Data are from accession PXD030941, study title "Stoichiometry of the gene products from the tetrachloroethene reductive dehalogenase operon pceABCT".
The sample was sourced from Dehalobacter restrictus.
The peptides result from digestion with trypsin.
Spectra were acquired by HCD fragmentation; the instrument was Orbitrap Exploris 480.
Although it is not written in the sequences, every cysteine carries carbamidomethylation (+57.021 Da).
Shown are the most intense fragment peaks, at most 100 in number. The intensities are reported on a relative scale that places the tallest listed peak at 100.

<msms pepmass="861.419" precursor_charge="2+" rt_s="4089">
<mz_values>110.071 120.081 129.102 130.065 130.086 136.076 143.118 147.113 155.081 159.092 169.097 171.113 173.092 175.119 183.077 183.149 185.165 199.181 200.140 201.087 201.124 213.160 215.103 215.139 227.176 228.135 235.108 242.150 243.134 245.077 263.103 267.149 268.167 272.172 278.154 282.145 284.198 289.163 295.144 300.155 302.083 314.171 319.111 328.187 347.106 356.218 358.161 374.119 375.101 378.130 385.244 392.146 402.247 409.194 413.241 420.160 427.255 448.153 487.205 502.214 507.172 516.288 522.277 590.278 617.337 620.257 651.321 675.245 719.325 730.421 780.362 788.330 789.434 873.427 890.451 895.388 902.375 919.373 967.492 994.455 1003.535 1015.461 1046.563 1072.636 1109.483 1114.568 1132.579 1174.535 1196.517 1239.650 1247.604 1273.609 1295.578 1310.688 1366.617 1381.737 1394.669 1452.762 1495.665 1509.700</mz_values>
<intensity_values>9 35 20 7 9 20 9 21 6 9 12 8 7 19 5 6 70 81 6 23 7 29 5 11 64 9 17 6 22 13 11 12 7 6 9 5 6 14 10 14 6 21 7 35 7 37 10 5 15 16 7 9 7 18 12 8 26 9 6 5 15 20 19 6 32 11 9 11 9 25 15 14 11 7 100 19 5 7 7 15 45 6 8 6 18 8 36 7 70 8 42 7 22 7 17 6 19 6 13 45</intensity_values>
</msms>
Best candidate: LLEAVSDVDEELMMK
Conf.: very strong
Alternatives: none
PTMs: none; Elemental formula: C73H124N16O27S2; Calculated mass: 1720.8263 Da; From protein: Elongation factor G (fusA, A0A857DG05); Residues: 214-228; Observed mass: 1720.823 Da; Stretches of unproven order: none
Assigned peaks: y1-H2O at 129.102, y1-NH3 at 130.086, y1 at 147.113, a2 at 199.181, b2 at 227.176, y2 at 278.154, int EAV-H2O at 282.145, int EAV at 300.155, int LEA at 314.171, b3 at 356.218, int DEE at 374.119, y3 at 409.194, int LEAV at 413.241, b4 at 427.255, int DEEL at 487.205, y4 at 522.277, y5 at 651.321, y6 at 780.362, y7 at 895.388, y8 at 994.455, y9 at 1109.483, y10 at 1196.517, y11 at 1295.578, y12 at 1366.617, y13 at 1495.665